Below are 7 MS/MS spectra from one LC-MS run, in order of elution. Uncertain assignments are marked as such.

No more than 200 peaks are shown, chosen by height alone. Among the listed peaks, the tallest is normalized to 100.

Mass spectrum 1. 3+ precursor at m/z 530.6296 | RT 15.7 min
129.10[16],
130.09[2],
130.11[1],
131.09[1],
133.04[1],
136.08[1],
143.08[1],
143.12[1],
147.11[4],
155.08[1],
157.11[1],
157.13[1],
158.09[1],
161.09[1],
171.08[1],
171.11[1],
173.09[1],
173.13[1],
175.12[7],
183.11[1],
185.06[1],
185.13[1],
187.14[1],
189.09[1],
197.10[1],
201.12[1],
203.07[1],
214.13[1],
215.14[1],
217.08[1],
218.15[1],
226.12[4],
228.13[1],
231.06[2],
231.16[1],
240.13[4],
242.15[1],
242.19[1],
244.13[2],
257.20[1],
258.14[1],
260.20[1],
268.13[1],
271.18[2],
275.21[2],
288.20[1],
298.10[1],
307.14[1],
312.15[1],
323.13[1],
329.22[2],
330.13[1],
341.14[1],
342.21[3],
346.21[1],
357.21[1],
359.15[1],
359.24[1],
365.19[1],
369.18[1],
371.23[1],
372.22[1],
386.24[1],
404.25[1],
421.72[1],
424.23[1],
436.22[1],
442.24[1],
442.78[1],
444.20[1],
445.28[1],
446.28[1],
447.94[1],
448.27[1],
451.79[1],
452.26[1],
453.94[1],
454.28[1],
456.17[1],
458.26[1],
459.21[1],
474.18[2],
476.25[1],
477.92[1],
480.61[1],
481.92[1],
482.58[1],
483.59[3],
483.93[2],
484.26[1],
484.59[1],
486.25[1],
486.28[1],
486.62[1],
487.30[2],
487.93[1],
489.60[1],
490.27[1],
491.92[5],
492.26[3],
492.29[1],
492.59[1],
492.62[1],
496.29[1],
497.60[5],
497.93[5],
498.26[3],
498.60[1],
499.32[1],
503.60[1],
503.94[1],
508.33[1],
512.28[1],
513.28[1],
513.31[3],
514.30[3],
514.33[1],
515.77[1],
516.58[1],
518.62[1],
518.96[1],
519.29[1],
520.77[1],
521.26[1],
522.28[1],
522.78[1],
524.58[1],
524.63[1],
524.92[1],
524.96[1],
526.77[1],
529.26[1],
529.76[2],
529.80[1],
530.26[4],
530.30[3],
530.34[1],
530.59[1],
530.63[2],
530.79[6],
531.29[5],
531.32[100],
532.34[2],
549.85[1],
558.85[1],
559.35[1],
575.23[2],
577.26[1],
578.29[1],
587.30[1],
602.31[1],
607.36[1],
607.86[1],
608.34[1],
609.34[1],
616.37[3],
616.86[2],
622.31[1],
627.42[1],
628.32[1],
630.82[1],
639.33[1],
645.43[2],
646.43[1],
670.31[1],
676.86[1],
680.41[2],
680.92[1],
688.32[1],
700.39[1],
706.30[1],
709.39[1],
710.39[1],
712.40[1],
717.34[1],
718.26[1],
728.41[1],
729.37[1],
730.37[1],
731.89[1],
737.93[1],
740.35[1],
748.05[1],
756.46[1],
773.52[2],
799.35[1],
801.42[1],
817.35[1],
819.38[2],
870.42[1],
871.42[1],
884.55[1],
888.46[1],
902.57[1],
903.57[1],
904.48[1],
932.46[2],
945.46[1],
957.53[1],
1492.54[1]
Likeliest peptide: DDKDTIEKLKEKK (prob. 99%)
Calculated monoisotopic mass: 1588.8672 Da
Precursor error: -0.1 ppm
Peaks accounted for: y1-H2O (129.10), y1-NH3 (130.09), y1-H2O isotope (130.11), y1-NH3 isotope (131.09), y1 (147.11), b3-H2O++ (171.08), a2 (203.07), b2 (231.06), y2-H2O (257.20), y2 (275.21), b3-H2O (341.14), b3 (359.15), internal IEK (371.23), y3-H2O (386.24), y3 (404.25), y7-H2O++ (442.78), y7++ (451.79), y11+++ (453.94), y11+++ isotope (454.28), b4-H2O (456.17), internal KDTI (458.26), internal DTIE (459.21), b4 (474.18), y12+++ (492.29), y12+++ isotope (492.62), y8-H2O++ (499.32), y8++ (508.33), y4-H2O (514.33), b9-H2O++ (520.77), b9-NH3++ (521.26), precursor-H2O+++ (524.63), precursor-H2O+++ isotope (524.96), precursor+++ (530.63), y4 (532.34), y9-H2O++ (549.85), y9++ (558.85), y9++ isotope (559.35), b5 (575.23), y10-H2O++ (607.36), y10-H2O++ isotope (607.86), y10++ (616.37), y10++ isotope (616.86), y5-H2O (627.42), y5 (645.43), y5 isotope (646.43), b6-H2O (670.31), y11++ (680.41), y11++ isotope (680.92), b6 (688.32), y12++ (737.93), y6 (773.52), b7-H2O (799.35), b7 (817.35), y7-H2O (884.55), y7 (902.57), y7 isotope (903.57), b8 (945.46)

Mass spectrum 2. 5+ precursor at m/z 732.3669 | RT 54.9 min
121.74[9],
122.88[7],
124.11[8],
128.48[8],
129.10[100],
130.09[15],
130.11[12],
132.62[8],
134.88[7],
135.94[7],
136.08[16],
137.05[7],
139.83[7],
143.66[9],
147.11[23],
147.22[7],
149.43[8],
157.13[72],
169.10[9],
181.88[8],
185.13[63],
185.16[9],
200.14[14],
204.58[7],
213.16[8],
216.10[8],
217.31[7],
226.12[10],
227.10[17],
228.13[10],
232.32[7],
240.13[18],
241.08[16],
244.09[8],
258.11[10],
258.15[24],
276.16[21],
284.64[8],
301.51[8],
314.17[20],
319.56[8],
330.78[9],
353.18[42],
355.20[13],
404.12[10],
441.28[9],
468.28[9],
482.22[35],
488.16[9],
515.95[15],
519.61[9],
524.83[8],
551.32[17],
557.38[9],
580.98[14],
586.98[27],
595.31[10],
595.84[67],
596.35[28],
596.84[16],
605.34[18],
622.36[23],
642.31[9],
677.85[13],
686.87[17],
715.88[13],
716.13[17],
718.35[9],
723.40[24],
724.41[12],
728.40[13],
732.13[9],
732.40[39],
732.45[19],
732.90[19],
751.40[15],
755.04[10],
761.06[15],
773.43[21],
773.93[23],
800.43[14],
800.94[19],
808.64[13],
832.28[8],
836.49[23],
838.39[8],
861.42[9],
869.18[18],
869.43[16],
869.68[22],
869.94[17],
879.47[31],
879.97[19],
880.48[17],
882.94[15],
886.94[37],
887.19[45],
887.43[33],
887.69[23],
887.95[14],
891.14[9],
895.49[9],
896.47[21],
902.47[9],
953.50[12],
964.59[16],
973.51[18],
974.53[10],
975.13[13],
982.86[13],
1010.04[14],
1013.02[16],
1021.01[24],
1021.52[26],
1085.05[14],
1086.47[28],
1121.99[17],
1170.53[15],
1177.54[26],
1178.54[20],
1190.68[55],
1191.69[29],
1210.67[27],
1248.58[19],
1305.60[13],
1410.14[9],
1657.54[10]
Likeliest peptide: LAEINREFLC(+57.02)DQKYSDEENLPEKLTAFKEK (prob. 90%)
Calculated monoisotopic mass: 3656.8032 Da
Precursor error: -1.4 ppm
Peaks accounted for: y1-H2O (129.10), y1-NH3 (130.09), y1-H2O isotope (130.11), Y immonium (136.08), y1 (147.11), a2 (157.13), b2 (185.13), y2-H2O (258.15), y2 (276.16), b3 (314.17), internal PEK (355.20), internal C(+57.02)DQ (404.12), internal LPEK (468.28), internal DEEN (488.16), y4 (551.32), y10++ (595.84), y10++ isotope (596.35), y5 (622.36), y6 (723.40), y6 isotope (724.41), y13++ (773.93), y7 (836.49), y8 (964.59), b8 (973.51), y17++ (1021.01), y17++ isotope (1021.52), y18++ (1085.05), y10 (1190.68), y10 isotope (1191.69)

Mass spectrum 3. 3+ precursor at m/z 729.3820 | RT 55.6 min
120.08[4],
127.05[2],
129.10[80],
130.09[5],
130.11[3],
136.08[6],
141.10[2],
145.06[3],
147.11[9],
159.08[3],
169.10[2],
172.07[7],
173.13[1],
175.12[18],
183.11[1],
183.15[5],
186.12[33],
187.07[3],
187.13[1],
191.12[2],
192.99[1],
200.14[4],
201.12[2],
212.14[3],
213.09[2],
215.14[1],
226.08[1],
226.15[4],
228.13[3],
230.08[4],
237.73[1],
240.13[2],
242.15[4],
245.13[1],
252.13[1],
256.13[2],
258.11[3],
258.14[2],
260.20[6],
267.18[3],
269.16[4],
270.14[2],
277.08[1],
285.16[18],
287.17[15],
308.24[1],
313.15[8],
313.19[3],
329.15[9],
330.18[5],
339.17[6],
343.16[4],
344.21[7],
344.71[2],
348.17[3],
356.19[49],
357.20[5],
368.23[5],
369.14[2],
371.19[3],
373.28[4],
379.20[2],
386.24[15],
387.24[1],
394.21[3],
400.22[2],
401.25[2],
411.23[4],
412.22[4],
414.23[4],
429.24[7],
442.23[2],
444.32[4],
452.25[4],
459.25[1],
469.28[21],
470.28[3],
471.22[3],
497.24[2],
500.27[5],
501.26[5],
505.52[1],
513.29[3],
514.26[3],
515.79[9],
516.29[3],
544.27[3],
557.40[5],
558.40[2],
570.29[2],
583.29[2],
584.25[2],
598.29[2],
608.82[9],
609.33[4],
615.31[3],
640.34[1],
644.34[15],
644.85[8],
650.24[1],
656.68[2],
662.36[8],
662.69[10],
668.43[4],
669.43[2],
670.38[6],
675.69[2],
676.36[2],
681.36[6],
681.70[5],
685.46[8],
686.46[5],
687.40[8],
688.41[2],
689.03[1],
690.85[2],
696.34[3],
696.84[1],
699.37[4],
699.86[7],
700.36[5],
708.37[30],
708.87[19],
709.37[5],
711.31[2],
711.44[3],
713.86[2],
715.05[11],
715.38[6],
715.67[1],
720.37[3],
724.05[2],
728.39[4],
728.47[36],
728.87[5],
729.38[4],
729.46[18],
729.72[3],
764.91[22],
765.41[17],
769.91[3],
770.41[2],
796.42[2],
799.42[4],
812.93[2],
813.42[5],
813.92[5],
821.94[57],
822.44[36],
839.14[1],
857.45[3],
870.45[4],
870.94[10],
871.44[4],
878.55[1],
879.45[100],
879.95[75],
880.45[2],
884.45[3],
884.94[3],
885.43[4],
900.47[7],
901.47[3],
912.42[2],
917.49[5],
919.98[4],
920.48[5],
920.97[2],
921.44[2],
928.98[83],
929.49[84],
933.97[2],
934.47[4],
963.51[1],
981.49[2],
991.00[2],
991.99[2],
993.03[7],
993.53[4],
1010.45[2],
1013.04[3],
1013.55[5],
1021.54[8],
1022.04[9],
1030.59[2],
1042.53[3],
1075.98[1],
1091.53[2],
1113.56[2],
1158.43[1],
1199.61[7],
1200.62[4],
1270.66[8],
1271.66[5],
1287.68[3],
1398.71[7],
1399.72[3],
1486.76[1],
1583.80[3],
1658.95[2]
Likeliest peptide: (+43.01)-TGKVDNIQAGELTEGIWRR (prob. 99%)
Calculated monoisotopic mass: 2185.1240 Da
Precursor error: +0.1 ppm
Peaks accounted for: b1 (145.06), internal GE-CO (159.08), y1 (175.12), internal GK (186.12), internal GE (187.07), internal GK isotope (187.13), internal NI-CO (200.14), internal LT (215.14), internal NI (228.13), internal DN (230.08), internal IQ (242.15), internal AGE (258.11), b3-NH3 (313.15), internal IQA (313.19), internal VDN (329.15), b3 (330.18), internal DNI (343.16), y5++ (344.21), y5++ isotope (344.71), internal NIQ (356.19), internal NIQ isotope (357.20), internal AGEL (371.19), internal GKVD (400.22), a4 (401.25), b4-H2O (411.23), b4-NH3 (412.22), b4 (429.24), internal VDNI (442.23), y7++ (459.25), internal DNIQ (471.22), y3-NH3 (500.27), internal GIWR (513.29), b10++ (514.26), y8++ (515.79), y8++ isotope (516.29), b5 (544.27), y10++ (608.82), y10++ isotope (609.33), y11++ (644.34), y11++ isotope (644.85), y17+++ (662.36), y17+++ isotope (662.69), y5-NH3 (670.38), y18+++ (681.36), y18+++ isotope (681.70), y5 (687.40), y5 isotope (688.41), y12-H2O++ (699.37), y12-NH3++ (699.86), y12-NH3++ isotope (700.36), y12++ (708.37), y12++ isotope (708.87), y12++ 2nd isotope (709.37), precursor+++ (729.38), precursor+++ isotope (729.72), y13++ (764.91), y13++ isotope (765.41), y6-NH3 (799.42), y14-H2O++ (812.93), y14-NH3++ (813.42), y14-NH3++ isotope (813.92), y14++ (821.94), y14++ isotope (822.44), y15-H2O++ (870.45), y15-NH3++ (870.94), y15-NH3++ isotope (871.44), y15++ (879.45), y15++ isotope (879.95), y15++ 2nd isotope (880.45), y7-NH3 (900.47), y7 (917.49), y16-H2O++ (919.98), y16-H2O++ isotope (920.48), y16++ (928.98), y16++ isotope (929.49), y17++ (993.03), y17++ isotope (993.53), y8-NH3 (1013.55), y18++ (1021.54), y18++ isotope (1022.04), y8 (1030.59), y10-NH3 (1199.61), y10-NH3 isotope (1200.62), y11-NH3 (1270.66), y11-NH3 isotope (1271.66), y11 (1287.68), y12-NH3 (1398.71), y12-NH3 isotope (1399.72)

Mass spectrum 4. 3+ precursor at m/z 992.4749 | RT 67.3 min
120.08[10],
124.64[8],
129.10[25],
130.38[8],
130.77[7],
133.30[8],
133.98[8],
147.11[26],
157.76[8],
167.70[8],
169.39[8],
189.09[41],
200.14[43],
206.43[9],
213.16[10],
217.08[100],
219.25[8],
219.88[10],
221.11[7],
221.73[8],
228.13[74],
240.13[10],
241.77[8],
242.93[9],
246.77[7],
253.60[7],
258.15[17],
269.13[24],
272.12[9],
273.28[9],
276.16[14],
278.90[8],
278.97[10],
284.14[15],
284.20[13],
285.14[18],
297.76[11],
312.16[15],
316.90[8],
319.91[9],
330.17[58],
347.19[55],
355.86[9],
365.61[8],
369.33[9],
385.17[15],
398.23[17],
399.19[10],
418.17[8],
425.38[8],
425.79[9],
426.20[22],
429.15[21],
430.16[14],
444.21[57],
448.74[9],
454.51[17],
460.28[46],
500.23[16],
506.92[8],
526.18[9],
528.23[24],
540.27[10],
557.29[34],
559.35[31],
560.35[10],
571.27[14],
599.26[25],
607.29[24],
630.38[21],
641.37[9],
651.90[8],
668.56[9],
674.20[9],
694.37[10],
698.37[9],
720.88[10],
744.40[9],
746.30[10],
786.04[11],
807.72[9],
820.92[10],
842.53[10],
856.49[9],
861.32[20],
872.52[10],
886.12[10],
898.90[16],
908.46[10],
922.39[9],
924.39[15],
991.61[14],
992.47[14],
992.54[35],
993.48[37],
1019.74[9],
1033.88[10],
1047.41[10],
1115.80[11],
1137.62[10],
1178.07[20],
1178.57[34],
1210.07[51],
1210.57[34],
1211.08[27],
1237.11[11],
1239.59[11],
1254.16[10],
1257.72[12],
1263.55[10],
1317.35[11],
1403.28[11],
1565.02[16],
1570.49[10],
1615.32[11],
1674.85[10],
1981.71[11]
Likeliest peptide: SEINLPGNC(+57.02)VAM(+15.99)DWDKDGDVLAVIAEK (prob. 90%)
Calculated monoisotopic mass: 2974.4052 Da
Precursor error: -0.8 ppm
Peaks accounted for: y1-H2O (129.10), y1 (147.11), a2 (189.09), b2 (217.08), y2-H2O (258.15), internal PGN (269.13), internal GDV (272.12), y2 (276.16), internal VLA (284.20), b3-H2O (312.16), b3 (330.17), y3 (347.19), b4-H2O (426.20), internal PGNC(+57.02) (429.15), b4 (444.21), y4 (460.28), internal PGNC(+57.02)V (528.23), b5-NH3 (540.27), b5 (557.29), y5 (559.35), y5 isotope (560.35), internal PGNC(+57.02)VA (599.26), y6 (630.38), y8 (842.53), precursor+++ (992.47), y22-CH4SO++ (1178.07), y22-CH4SO++ isotope (1178.57), y22++ (1210.07), y22++ isotope (1210.57), y22++ 2nd isotope (1211.08)

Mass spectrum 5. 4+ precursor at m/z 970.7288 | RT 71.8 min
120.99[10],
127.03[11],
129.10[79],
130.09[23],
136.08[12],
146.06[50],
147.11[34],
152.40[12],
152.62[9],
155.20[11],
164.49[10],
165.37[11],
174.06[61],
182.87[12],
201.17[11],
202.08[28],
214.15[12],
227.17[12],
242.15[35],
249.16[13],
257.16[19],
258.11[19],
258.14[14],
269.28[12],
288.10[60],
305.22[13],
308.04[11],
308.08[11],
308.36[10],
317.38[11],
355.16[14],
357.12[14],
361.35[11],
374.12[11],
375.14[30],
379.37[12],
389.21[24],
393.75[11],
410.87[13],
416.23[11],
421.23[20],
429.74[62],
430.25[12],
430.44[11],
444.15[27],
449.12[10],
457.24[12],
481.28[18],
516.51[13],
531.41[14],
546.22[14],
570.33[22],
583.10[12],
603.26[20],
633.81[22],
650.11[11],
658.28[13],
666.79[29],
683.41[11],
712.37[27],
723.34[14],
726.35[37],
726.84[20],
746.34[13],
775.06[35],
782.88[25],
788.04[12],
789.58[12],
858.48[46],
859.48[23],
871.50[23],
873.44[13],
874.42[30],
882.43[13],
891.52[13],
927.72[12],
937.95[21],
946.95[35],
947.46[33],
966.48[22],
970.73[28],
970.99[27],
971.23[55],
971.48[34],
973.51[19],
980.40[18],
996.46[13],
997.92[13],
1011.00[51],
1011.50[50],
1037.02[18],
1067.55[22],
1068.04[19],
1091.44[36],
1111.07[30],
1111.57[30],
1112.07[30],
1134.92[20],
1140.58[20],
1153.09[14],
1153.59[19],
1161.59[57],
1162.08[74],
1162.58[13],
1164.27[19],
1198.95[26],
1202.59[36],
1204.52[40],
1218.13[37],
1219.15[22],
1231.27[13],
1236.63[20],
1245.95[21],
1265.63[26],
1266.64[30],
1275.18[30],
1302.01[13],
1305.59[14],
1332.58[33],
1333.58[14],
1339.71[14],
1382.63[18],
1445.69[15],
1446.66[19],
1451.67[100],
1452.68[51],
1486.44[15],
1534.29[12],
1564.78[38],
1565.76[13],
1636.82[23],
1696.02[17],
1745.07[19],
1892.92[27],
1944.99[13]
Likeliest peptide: (+42.01)-MNSSDEEKQLQLITSLKEQAIGEYEDLRAENQK (prob. 99%)
Calculated monoisotopic mass: 3878.8844 Da
Precursor error: +0.4 ppm
Peaks accounted for: y1-H2O (129.10), y1-NH3 (130.09), Y immonium (136.08), a1 (146.06), y1 (147.11), b1 (174.06), internal NS (202.08), internal QL-CO (214.15), internal LI (227.17), internal QL (242.15), y2-H2O (257.16), internal EQ (258.11), y2-NH3 (258.14), b2 (288.10), b3-H2O (357.12), internal DEE (374.12), b3 (375.14), y3 (389.21), y7-NH3++ (421.23), y7++ (429.74), y7++ isotope (430.25), b4-H2O (444.15), internal KEQA (457.24), b9++ (546.22), b11-NH3++ (658.28), b11++ (666.79), b12++ (723.34), y12++ (726.35), y12++ isotope (726.84), y13++ (782.88), y7 (858.48), y7 isotope (859.48), y15-H2O++ (873.44), y15++ (882.43), y16-H2O++ (937.95), y16++ (946.95), y16++ isotope (947.46), precursor-NH3++++ (966.48), precursor++++ (970.73), precursor++++ isotope (970.99), y8 (973.51), y17++ (1011.00), y17++ isotope (1011.50), y18++ (1067.55), y18++ isotope (1068.04), b9 (1091.44), y19++ (1111.07), y19++ isotope (1111.57), y19++ 2nd isotope (1112.07), y20-NH3++ (1153.09), y20-NH3++ isotope (1153.59), y20++ (1161.59), y20++ isotope (1162.08), y20++ 2nd isotope (1162.58), b31+++ (1202.59), b10 (1204.52), y21++ (1218.13), y10 (1265.63), b11 (1332.58), b11 isotope (1333.58), b25-NH3++ (1445.69), y12 (1451.67), y12 isotope (1452.68), y13 (1564.78), y16 (1892.92)

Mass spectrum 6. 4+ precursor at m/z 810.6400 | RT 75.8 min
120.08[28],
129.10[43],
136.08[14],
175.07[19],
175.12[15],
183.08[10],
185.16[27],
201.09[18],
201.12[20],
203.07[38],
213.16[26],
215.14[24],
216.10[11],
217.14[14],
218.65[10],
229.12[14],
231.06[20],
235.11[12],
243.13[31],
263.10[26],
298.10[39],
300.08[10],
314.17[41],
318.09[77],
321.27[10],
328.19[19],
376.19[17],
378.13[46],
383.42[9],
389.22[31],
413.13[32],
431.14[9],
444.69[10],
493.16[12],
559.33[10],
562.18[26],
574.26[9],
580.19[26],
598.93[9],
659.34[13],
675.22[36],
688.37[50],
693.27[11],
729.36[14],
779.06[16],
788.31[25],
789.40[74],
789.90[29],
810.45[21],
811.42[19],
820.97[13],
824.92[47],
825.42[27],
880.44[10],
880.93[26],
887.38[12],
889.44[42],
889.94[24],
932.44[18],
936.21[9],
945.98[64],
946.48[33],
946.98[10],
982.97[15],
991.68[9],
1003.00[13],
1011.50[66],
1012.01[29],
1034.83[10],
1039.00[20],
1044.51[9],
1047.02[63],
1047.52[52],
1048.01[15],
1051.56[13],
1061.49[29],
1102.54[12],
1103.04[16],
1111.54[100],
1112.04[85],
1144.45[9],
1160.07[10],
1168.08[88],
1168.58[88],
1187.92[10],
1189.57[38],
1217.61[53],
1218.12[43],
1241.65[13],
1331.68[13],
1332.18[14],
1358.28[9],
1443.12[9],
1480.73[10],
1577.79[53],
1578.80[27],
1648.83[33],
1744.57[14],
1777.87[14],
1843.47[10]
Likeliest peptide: (+42.01)-ASDDFDIVIEAMLEAPYKKEEDEQQRK (prob. 99%)
Calculated monoisotopic mass: 3238.5340 Da
Precursor error: -1.0 ppm
Peaks accounted for: F immonium (120.08), y1-H2O (129.10), Y immonium (136.08), internal SD-CO (175.07), b2-H2O (183.08), internal IV-CO (185.16), b2 (201.09), internal DI-CO (201.12), internal SD (203.07), internal IV (213.16), internal IE-CO (215.14), internal DI (229.12), internal DD (231.06), internal DF-CO (235.11), internal IE (243.13), internal DF (263.10), b3-H2O (298.10), internal SDD-H2O (300.08), internal IEA (314.17), internal SDD (318.09), internal DIV (328.19), internal FDI (376.19), internal DDF (378.13), internal PYK (389.22), b4-H2O (413.13), b4 (431.14), internal DDFD (493.16), y4 (559.33), y10++ (659.34), b6-H2O (675.22), y5 (688.37), y19+++ (779.06), b7-H2O (788.31), y12++ (789.40), y12++ isotope (789.90), y13++ (824.92), y13++ isotope (825.42), y14-H2O++ (880.44), y14-NH3++ (880.93), b8-H2O (887.38), y14++ (889.44), y14++ isotope (889.94), y7 (932.44), y15++ (945.98), y15++ isotope (946.48), y15++ 2nd isotope (946.98), y16++ (1011.50), y16++ isotope (1012.01), y17++ (1047.02), y17++ isotope (1047.52), y17++ 2nd isotope (1048.01), y8 (1061.49), y18-H2O++ (1102.54), y18-H2O++ isotope (1103.04), y18++ (1111.54), y18++ isotope (1112.04), y19++ (1168.08), y19++ isotope (1168.58), y9 (1189.57), y20++ (1217.61), y20++ isotope (1218.12), y22++ (1331.68), y22++ isotope (1332.18), y11 (1480.73), y12 (1577.79), y12 isotope (1578.80), y13 (1648.83), y14 (1777.87)

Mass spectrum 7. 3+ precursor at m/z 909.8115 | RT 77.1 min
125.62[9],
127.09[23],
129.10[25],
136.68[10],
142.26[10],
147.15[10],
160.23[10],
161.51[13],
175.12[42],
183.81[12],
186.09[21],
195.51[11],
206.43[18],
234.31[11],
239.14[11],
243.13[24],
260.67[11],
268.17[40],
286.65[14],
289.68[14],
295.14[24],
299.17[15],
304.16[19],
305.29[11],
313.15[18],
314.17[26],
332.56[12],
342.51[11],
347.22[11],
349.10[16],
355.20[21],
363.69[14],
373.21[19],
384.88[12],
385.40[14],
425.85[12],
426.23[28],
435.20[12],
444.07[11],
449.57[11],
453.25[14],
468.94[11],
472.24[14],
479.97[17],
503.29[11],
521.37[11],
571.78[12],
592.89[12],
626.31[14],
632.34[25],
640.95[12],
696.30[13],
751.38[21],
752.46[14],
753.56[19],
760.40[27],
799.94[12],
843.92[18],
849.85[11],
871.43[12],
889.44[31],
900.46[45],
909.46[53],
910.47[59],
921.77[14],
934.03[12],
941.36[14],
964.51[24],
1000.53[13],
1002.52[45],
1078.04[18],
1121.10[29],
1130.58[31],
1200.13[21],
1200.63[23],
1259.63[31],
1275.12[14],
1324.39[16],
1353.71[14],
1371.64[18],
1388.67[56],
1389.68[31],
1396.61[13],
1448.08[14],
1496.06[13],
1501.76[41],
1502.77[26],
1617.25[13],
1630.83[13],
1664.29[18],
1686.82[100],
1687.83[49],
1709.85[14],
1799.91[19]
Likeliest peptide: (+43.01)-ATISALEAKIGQLEEQLEQEAKER (prob. 75%); ATISALEAK(+43.01)IGQLEEQLEQEAKER (prob. 25%)
Peaks accounted for under the best match: y1 (175.12), internal GQ (186.09), internal LE (243.13), internal IGQ (299.17), y2 (304.16), internal ALE (314.17), internal TISA (373.21), y4 (503.29), y5 (632.34), y12++ (751.38), y6 (760.40), y14++ (843.92), y7-H2O (871.43), y7 (889.44), y15++ (900.46), y16++ (964.51), y8 (1002.52), y19++ (1121.10), y9 (1130.58), y21++ (1200.13), y21++ isotope (1200.63), y10 (1259.63), y11-NH3 (1371.64), y11 (1388.67), y11 isotope (1389.68), y12 (1501.76), y12 isotope (1502.77), y14 (1686.82), y14 isotope (1687.83), y15 (1799.91)

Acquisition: The sample derives from Homo sapiens. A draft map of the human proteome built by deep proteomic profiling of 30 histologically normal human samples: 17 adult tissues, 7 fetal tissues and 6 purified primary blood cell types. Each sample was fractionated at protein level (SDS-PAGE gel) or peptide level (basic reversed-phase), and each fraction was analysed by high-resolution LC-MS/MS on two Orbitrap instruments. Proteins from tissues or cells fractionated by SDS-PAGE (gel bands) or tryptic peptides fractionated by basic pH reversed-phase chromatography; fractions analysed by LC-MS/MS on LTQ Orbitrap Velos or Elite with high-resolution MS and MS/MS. Recorded for this sample: clinical group: histologically normal; time: fetal; material: ovary; extract: basic reversed-phase peptide fractionation; method: basic reversed-phase fractionation, LTQ Orbitrap Elite; fraction: 24. Enzyme: trypsin. The spectra were recorded with HCD fragmentation.